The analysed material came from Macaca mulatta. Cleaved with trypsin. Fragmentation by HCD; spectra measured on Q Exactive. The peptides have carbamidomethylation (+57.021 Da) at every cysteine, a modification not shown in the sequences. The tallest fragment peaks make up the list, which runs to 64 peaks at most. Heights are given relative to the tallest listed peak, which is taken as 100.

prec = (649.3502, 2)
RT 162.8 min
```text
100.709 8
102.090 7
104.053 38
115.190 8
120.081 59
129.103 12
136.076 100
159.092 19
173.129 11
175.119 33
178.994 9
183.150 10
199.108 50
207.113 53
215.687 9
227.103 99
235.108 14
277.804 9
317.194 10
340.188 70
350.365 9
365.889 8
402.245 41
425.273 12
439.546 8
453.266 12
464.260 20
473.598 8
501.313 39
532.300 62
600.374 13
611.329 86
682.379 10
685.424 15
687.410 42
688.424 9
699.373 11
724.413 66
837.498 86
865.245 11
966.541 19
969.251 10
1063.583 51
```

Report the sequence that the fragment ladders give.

Precursor m/z 649.3502 at 2+ works out to 1296.686 Da neutral mass.

y series, C-terminal residue first, counted from water plus a proton (19.018):
y1 175.119: +156.101 = R
y3 317.194: +142.075 = maybe A + A
y4 464.260: +147.066 = F
y5 611.329: +147.069 = F
y6 724.413: +113.084 = L/I
y7 837.498: +113.085 = L/I
y8 966.541: +129.043 = E
y9 1063.583: +97.042 = P
The whole peptide (MH+) lies 234.11 above the last y ion, matching a gap that may be A + Y, or F + S, or H + P (this step gives no order)

From these steps alone: [gap 234.11]PELLFF[gap 142.075]R. I and L are not distinguished.

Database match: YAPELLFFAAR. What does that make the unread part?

YA accounts for the 234.11 gap (calc. 234.100).
AA accounts for the 142.075 gap (calc. 142.074).
Whole peptide: calculated 1296.687 Da, measured 1296.686.

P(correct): 0.99
Labelled peaks: 120.081 imm. F; 136.076 imm. Y; 175.119 y1; 199.108 int. PE-28; 207.113 a2; 227.103 int. PE; 235.108 b2; 317.194 y3; 340.188 int. PEL; 464.260 y4; 532.300 y9^2; 611.329 y5; 724.413 y6; 837.498 y7; 966.541 y8; 1063.583 y9